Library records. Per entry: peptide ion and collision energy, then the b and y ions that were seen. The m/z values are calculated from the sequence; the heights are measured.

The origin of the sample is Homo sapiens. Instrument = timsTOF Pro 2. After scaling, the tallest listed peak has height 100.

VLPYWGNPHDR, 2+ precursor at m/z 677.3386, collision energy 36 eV
524.2576 100 y4
638.3005 59 y5
695.3220 98 y6
1044.4646 19 y8
1141.5173 41 y9

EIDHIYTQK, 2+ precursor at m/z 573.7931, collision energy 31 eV
376.2191 100 y3
495.2198 24 b4
539.2824 42 y4
608.3038 37 b5
652.3665 16 y5
771.3672 21 b6
789.4254 18 y6
872.4149 8 b7
904.4523 18 y7
1000.4734 24 b8

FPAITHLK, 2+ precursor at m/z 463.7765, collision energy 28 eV
316.1656 45 b3
397.2558 47 y3
498.3035 100 y4
611.3875 42 y5
667.3562 24 b6
682.4246 44 y6
779.4774 76 y7

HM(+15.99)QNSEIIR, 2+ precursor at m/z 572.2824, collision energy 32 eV
285.1016 40 b2
288.2030 43 y2
401.2871 51 y3
527.2031 16 b4
530.3297 28 y4
617.3617 100 y5
731.4046 49 y6
743.2777 27 b6
856.3618 13 b7
859.4632 29 y7
969.4459 32 b8
1006.4986 33 y8

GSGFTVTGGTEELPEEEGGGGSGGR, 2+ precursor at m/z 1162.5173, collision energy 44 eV
289.1619 73 y3
433.2154 62 y5
490.2368 53 y6
547.2583 53 y7
549.2667 100 b6
604.2798 44 y8
650.3144 64 b7
707.3359 22 b8
733.3223 98 y9
764.3574 82 b9
862.3649 98 y10
1088.4603 47 y12
1123.4902 56 b12
1201.5443 56 y13
1236.5742 58 b13

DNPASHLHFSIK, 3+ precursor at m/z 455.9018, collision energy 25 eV
260.1969 49 y2
327.1299 55 b3
441.2532 100 y7++
484.7693 57 y8++
494.2973 16 y4
520.2878 49 y9++
568.8142 62 y10++
610.2964 55 b11++
622.2579 30 b6
631.3562 34 y5
744.4403 55 y6
881.4992 30 y7
1039.5684 36 y9

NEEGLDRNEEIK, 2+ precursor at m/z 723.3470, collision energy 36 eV
244.0928 100 b2
260.1969 63 y2
373.1354 40 b3
389.2395 90 y3
543.2409 76 b5
632.3250 21 y5
788.4261 81 y6
814.3690 60 b7
1057.4545 79 b9
1073.5586 38 y9
1186.4971 71 b10

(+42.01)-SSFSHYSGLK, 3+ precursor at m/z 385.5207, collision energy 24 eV
260.1969 9 y2
317.2183 24 y3
352.6899 52 y6++
396.2060 100 y7++
404.2504 33 y4
448.1827 3 b8++
469.7402 67 y8++
513.2562 52 y9++
567.3137 82 y5
704.3726 52 y6
751.3046 4 b6
791.4046 48 y7
938.4730 3 y8

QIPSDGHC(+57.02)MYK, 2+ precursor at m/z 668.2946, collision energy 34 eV
310.1761 51 y2
735.3420 95 b7
738.3062 49 y5
795.3276 27 y6
1094.4393 61 y9
1189.4764 59 b10
1207.5234 100 y10

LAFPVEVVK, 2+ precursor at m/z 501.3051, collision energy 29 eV
246.1812 22 y2
332.1969 13 b3
345.2496 27 y3
474.2922 24 y4
573.3607 14 y5
670.4134 100 y6
756.4291 31 b7
817.4818 34 y7
888.5189 43 y8

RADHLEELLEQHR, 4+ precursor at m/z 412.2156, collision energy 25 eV
240.6193 27 b4++
297.1613 13 b5++
312.1779 45 y2
341.6852 45 y5++
343.1725 27 b3
361.6826 100 b6++
398.2272 22 y6++
426.2039 81 b7++
440.2365 54 y3
480.2314 66 b4
482.7460 25 b8++
539.2880 6 b9++
569.2791 46 y4
593.3154 12 b5
682.3631 30 y5
722.3580 15 b6
795.4471 20 y6
851.4006 36 b7
924.4897 6 y7
964.4847 6 b8

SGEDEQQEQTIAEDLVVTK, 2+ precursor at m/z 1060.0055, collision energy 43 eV
248.1605 48 y2
347.2289 100 y3
446.2973 44 y4
518.1729 73 b5
559.3813 73 y5
646.2314 88 b6
674.4083 81 y6
774.2900 23 b7
803.4509 19 y7
874.4880 98 y8
987.5721 19 y9
1088.6198 42 y10